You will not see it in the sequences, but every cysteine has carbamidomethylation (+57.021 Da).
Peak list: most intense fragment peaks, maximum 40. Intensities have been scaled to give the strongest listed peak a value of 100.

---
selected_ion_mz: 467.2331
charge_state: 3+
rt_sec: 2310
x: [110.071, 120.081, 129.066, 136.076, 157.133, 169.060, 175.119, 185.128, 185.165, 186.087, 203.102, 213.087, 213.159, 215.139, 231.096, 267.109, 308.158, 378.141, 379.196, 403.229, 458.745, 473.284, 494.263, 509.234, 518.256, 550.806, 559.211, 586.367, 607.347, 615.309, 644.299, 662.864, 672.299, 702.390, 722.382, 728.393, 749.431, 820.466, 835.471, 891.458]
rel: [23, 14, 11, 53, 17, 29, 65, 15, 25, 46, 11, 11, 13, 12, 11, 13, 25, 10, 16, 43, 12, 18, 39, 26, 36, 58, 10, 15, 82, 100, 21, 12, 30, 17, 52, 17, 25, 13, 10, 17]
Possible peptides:
- LEEHYLPDLDR 99%
Formula: C62H94N16O21
Theoretical neutral mass: 1398.6779 Da
Protein: Pyruvate dehydrogenase E1 component subunit beta (RAM_47270, A0A9R0UE81)
Taxon: Amycolatopsis mediterranei
Observed mass: 1398.677 Da
Fragment ions:
  175.119 y1
  403.229 y3
  518.256 y4
  615.309 y5
  308.158 y5^2+
  728.393 y6
  891.458 y7
  509.234 b4
  672.299 b5
  215.139 a2
  644.299 a5
  213.087 int PD
  267.109 int EH
  559.211 int EEHY
  110.071 imm H
  136.076 imm Y
Looks chimeric with: IAYLLGQR, 2+, precursor 467.28. Ions: b2 185.128, y4 473.284, y5 586.367, y6 749.431, y7 820.466

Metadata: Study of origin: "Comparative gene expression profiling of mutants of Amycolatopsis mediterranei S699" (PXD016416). Sample organism: Amycolatopsis mediterranei S699. The sample: material: cells. The sample was digested using trypsin. Note that the instrument was Q Exactive.